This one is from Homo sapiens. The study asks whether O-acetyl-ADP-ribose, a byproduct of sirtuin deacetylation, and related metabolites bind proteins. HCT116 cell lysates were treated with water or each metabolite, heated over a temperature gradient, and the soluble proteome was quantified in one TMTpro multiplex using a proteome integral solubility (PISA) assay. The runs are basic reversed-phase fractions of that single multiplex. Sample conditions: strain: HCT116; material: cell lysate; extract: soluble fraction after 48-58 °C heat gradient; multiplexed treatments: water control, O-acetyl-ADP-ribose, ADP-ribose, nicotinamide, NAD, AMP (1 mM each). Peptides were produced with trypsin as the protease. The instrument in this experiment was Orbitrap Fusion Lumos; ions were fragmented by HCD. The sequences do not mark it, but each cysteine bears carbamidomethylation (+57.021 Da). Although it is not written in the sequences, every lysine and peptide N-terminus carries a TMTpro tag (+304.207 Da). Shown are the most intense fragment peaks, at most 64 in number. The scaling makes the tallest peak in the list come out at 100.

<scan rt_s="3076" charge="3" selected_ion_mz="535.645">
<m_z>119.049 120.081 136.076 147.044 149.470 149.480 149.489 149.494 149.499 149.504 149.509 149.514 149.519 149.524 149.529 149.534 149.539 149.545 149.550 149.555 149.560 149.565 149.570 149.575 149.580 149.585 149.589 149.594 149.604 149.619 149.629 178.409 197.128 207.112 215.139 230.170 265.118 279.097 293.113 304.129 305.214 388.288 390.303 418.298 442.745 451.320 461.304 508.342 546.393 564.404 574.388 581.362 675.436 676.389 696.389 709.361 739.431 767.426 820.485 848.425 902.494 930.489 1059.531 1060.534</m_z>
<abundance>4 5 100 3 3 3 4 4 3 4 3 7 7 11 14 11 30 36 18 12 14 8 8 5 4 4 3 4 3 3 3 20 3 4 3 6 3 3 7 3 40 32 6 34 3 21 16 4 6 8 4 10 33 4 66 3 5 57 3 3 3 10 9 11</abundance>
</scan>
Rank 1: LYDAYE[-18.0106]LK (fairly confident)
Modifications: dehydration on E6 | Chemical formula: C64[13C]14H119N11[15N]4O20 | Monoisotopic mass: 1603.9107 Da | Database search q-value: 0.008 | Protein: Annexin A5 (ANXA5, P08758) | Observed mass: 1603.913 Da
Annotation: 136.076 [imm Y]; 279.097 [YD internal]; 305.214 [whole tag]; 390.303 [a(1)]; 418.298 [b(1)]; 451.320 [y(1)]; 546.393 [y(2)-H2O]; 564.404 [y(2)]; 581.362 [b(2)]; 675.436 [y(3)]; 696.389 [b(3)]; 739.431 [a(4)]; 767.426 [b(4)]; 820.485 [y(4)-H2O]; 902.494 [a(5)]; 930.489 [b(5)]